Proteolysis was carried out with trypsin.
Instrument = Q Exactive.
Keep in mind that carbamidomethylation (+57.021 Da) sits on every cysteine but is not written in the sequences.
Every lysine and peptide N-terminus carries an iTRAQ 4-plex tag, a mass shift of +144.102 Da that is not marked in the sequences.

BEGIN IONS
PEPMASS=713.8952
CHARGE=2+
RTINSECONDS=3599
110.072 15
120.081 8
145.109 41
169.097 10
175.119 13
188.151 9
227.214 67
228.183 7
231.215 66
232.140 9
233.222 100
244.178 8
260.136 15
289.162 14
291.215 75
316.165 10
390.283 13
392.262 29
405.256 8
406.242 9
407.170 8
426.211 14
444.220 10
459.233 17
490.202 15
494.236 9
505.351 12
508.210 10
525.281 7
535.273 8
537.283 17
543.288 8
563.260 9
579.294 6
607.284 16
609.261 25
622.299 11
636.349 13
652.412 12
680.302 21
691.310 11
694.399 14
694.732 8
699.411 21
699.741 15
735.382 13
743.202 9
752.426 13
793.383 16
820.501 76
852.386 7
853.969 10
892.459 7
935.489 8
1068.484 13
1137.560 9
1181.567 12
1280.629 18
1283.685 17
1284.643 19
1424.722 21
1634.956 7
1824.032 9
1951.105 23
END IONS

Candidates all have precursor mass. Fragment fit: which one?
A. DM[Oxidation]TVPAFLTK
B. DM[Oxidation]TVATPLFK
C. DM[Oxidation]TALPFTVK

A, sequence DM[Oxidation]TVPAFLTK.

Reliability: 99%
Fragment assignments:
mz,ion
820.501,y6
291.215,y1
145.109,cleaved tag
392.262,y2
607.284,b4
260.136,b1
490.202,b3-H2O
652.412,y4
505.351,y3
316.165,PAF internal
508.210,b3
444.220,b3-CH4SO
232.140,a1
407.170,b2
120.081,Imm-F
543.288,b4-CH4SO
579.294,a4
Likely interfering peptide: FSDDALVMDK/2 at m/z 714.87, with y2 406.242, b3 494.236, y3 537.283, b4 609.261, y4 636.349, b5 680.302, b6 793.383, y7 935.489, y9 1137.560